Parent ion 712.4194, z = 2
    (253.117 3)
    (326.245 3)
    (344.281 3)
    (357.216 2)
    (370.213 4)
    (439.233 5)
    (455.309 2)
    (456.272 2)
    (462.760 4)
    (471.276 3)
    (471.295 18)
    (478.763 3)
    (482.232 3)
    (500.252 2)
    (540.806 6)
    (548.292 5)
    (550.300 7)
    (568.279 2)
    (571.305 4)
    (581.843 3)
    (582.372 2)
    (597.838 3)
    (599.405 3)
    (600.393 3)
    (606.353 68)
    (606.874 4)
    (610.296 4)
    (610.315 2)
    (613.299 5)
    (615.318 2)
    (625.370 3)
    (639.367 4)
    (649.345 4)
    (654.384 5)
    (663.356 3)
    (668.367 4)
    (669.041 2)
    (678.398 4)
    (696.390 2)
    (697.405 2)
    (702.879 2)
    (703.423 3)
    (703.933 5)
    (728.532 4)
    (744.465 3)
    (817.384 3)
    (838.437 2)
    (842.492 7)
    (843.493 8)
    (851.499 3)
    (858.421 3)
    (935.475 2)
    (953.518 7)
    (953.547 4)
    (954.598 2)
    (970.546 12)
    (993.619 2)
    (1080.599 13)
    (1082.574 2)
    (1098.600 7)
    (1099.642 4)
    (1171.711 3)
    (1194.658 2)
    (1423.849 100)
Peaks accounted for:
y4 471.295
y7 842.492
y8 970.546
y9 1098.600
y10++ 606.353
b3 326.245
b5 582.372
b8 953.547
b11++ 639.367
y3-NH3 357.216
y8-NH3 953.518
y9-H2O 1080.599
y9-H2O++ 540.806
y10-NH3 1194.658
y10-NH3++ 597.838
y11-NH3++ 654.384
b6-H2O 678.398
precursor-H2O++ 703.423
int. LQQ 370.213
int. QNEK 500.252
y7 iso1 843.493
Rank 1: VILQQNEKPNLK
Confidence: near certain
Runners-up: n/a
Molecular formula: C63H110N18O19
Calculated mass: 1422.8195 Da
Intensity explained: 44%
Cleavages seen: 6 of 11
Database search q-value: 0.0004
Order not shown by the fragments: V1-I2, N6-K8, P9-L11

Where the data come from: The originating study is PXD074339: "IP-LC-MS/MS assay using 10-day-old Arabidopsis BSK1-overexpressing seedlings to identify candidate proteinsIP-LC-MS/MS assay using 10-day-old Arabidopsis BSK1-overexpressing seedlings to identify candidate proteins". The sample was obtained from Arabidopsis thaliana. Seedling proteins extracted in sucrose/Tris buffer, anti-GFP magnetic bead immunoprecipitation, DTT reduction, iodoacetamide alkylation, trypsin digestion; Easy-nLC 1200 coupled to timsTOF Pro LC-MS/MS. The sample: material: seedlings; time: 10 days; extract: anti-GFP immunoprecipitation. Digestion was done with trypsin. Fragmentation was carried out by CID, with timsTOF Pro as the instrument.